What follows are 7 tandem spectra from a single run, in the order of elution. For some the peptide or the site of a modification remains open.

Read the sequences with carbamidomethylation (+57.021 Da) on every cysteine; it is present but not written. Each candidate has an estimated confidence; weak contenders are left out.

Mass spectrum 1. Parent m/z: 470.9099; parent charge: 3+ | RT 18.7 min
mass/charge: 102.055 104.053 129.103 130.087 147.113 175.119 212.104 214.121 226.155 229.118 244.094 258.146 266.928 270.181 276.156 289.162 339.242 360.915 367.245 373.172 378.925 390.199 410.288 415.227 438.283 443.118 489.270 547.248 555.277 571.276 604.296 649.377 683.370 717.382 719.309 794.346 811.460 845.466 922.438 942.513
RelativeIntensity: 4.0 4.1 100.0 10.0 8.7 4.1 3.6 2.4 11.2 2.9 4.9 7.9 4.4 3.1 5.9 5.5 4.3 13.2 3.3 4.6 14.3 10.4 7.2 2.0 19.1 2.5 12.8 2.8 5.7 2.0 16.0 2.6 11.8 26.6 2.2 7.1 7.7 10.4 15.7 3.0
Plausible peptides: {"RPLAPNTNEENR": "90%"}
Chemical formula: C57H95N21O21; Observed mass: 1409.708 Da
Peak assignments: 175.119: y1 +R | 289.162: y2 +N | 547.248: y4 +EE | 367.245: b3 +RPL | 438.283: b4 +A | 649.377: b6 +PN | 410.288: a4 | 102.055: immonium E

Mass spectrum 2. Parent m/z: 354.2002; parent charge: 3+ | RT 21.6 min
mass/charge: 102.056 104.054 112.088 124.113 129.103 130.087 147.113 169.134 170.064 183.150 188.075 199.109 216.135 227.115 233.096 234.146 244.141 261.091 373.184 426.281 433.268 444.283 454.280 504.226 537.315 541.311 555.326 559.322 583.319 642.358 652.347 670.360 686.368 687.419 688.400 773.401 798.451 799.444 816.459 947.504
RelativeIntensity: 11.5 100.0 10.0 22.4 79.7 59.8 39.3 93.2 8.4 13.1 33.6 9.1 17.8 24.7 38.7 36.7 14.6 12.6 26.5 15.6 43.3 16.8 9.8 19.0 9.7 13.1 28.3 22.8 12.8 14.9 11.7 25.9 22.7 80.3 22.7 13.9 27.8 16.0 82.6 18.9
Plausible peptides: {"IMESRPLSK": "99%"}
Chemical formula: C45H81N13O14S; Source protein: Small ribosomal subunit protein uS17 (rpsQ, A0A0B7H043); Observed mass: 1059.579 Da
Peak assignments: 147.113: y1 +K | 234.146: y2 +S | 444.283: y4 +PL | 687.419: y6 +SR | 816.459: y7 +E | 947.504: y8 +M | 129.103: y1-18 | 130.087: y1-17 | 216.135: y2-18 | 798.451: y7-18 | 233.096: internal-ME-28 | 244.141: internal-SR | 261.091: internal-ME | 373.184: internal-ESR | 454.280: internal-SRPL | 504.226: internal-MESR | 102.056: immonium E | 104.054: immonium M | 112.088: immonium R-17

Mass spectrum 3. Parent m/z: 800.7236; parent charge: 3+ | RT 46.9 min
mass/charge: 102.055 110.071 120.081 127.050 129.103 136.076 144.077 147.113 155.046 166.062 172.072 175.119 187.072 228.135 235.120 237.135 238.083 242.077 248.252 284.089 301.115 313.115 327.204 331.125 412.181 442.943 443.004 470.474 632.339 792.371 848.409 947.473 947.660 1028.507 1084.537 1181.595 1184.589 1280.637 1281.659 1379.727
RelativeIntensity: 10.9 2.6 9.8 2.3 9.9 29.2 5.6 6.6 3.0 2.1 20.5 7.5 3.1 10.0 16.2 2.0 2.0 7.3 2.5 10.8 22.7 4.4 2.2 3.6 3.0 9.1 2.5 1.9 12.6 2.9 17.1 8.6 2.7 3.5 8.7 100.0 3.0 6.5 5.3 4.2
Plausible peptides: {"NGEYDGGTVQVVPHVTDEIQSR": "90%"}
Chemical formula: C101H158N30O38; Source protein: CTP synthase (pyrG, A0A0B7GX09); Observed mass: 2399.149 Da
Peak assignments: 175.119: y1 +R | 632.339: y5 | 848.409: y7 +TD | 947.473: y8 +V | 1084.537: y9 +H | 1181.595: y10 +P | 1280.637: y11 +V | 1379.727: y12 +V | 172.072: b2 +NG | 301.115: b3 +E | 155.046: b2-17 | 284.089: b3-17 | 144.077: a2 | 187.072: internal-GE | 228.135: internal-VQ | 235.120: internal-PH | 237.135: internal-HV | 327.204: internal-VQV | 331.125: internal-DGGT | 102.055: immonium E | 110.071: immonium H | 136.076: immonium Y

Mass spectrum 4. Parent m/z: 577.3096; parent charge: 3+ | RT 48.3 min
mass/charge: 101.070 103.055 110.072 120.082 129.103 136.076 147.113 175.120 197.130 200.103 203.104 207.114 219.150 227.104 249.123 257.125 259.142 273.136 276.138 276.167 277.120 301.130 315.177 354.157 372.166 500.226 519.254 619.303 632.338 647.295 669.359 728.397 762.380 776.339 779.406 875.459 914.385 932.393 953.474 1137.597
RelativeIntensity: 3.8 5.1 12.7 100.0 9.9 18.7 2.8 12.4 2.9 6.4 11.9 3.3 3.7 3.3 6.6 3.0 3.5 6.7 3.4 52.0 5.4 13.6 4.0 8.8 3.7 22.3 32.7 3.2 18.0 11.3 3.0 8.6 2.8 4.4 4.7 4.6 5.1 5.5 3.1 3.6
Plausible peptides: {"KDQTPVIGYPELVDR": "60%", "other": "40%"}
Observed mass: 1728.907 Da
Peak assignments: 175.120: y1 +R | 728.397: y6 | 669.359: b6 | 227.104: b2-17 | 101.070: immonium Q | 136.076: immonium Y
Probably co-isolated: HYAQFESSFLGADTR, charge 3, m/z 576.94; its peaks: 276.167: y2 | 301.130: b2 | 372.166: b3 | 500.226: b4 | 519.254: y5 | 632.338: y6 | 647.295: b5 | 776.339: b6 | 779.406: y7 | 953.474: y9

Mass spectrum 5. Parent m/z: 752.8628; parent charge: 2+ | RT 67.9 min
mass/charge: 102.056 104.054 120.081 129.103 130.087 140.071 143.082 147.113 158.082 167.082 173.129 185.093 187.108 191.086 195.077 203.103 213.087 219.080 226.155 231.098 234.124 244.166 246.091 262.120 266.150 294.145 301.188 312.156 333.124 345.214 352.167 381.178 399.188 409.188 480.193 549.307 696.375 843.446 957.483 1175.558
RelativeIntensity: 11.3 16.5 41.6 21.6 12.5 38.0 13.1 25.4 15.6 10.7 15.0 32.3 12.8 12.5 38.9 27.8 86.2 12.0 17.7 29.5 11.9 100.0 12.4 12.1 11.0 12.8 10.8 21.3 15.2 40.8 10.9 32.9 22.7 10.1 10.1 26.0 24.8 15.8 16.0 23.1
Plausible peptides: {"ETVSMNFFGFTPK": "99%"}
Chemical formula: C70H101N15O20S; Source protein: Nucleotidyl transferase domain-containing protein (FUT82_15020, A0A0B7GYW3); Observed mass: 1503.711 Da
Peak assignments: 147.113: y1 +K | 244.166: y2 +P | 345.214: y3 +T | 549.307: y5 +GF | 696.375: y6 +F | 843.446: y7 +F | 957.483: y8 +N | 1175.558: y10 +SM | 231.098: b2 +ET | 129.103: y1-18 | 130.087: y1-17 | 226.155: y2-18 | 213.087: b2-18 | 312.156: b3-18 | 399.188: b4-18 | 102.056: a1 | 203.103: a2 | 187.108: internal-VS | 191.086: internal-SM-28 | 219.080: internal-SM | 234.124: internal-NF-28 | 246.091: internal-MN | 262.120: internal-NF | 333.124: internal-SMN | 352.167: internal-FFG | 409.188: internal-NFF | 480.193: internal-SMNF | 104.054: immonium M | 120.081: immonium F

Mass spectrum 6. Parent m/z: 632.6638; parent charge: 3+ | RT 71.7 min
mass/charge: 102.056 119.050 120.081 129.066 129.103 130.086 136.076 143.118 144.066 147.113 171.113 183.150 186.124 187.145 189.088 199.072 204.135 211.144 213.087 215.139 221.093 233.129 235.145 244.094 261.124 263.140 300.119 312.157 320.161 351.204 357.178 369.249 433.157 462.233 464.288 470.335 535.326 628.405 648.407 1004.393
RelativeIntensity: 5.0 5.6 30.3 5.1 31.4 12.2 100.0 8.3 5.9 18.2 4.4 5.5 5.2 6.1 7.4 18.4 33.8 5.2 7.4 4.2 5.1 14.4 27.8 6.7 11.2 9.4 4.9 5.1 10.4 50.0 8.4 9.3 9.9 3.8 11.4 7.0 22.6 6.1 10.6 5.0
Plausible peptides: {"VYGAGIDTLDNEIAIFGK": "90%"}
Chemical formula: C86H134N20O28; Source protein: 4-phosphoerythronate dehydrogenase (pdxB, A0A0B7GX89); Observed mass: 1894.970 Da
Peak assignments: 147.113: y1 +K | 204.135: y2 +G | 351.204: y3 +F | 464.288: y4 +I | 535.326: y5 +A | 648.407: y6 +I | 263.140: b2 +VY | 320.161: b3 +G | 129.103: y1-18 | 130.086: y1-17 | 186.124: y2-18 | 235.145: a2 | 129.066: internal-GA | 143.118: internal-GI-28 | 171.113: internal-GI | 187.145: internal-TL-28 | 215.139: internal-TL | 221.093: internal-YG | 244.094: internal-NE | 357.178: internal-NEI | 102.056: immonium E | 120.081: immonium F | 136.076: immonium Y

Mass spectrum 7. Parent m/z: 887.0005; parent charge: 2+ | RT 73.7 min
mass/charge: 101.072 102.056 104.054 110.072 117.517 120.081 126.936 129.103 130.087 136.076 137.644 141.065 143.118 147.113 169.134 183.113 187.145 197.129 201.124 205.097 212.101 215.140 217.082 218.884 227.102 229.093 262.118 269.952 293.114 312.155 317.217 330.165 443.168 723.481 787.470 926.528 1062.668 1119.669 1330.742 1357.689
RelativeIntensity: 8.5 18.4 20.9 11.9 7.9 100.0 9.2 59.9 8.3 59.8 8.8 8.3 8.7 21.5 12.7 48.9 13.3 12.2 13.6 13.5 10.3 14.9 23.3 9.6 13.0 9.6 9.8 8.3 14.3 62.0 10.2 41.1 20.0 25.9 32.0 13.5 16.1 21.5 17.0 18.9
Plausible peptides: {"ISEIFGPELPIM[Oxidation]IGIK": "90%"}
Chemical formula: C83H137N17O23S; Source protein: RND family transporter (FUT82_07075, A0A0B7GWM8); Observed mass: 1771.986 Da
Peak assignments: 147.113: y1 +K | 317.217: y3 +GI | 787.470: y7 | 1330.742: y12 | 201.124: b2 +IS | 330.165: b3 +E | 129.103: y1-18 | 130.087: y1-17 | 1119.669: y11-64 | 183.113: b2-18 | 312.155: b3-18 | 205.097: internal-FG | 217.082: internal-SE | 227.102: internal-PE | 102.056: immonium E | 104.054: immonium M | 120.081: immonium F

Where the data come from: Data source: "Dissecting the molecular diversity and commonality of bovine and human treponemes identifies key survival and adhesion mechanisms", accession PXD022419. Experimental condition: material: cell pellet. The sample was digested using trypsin. Mass spectrometer used: Q Exactive.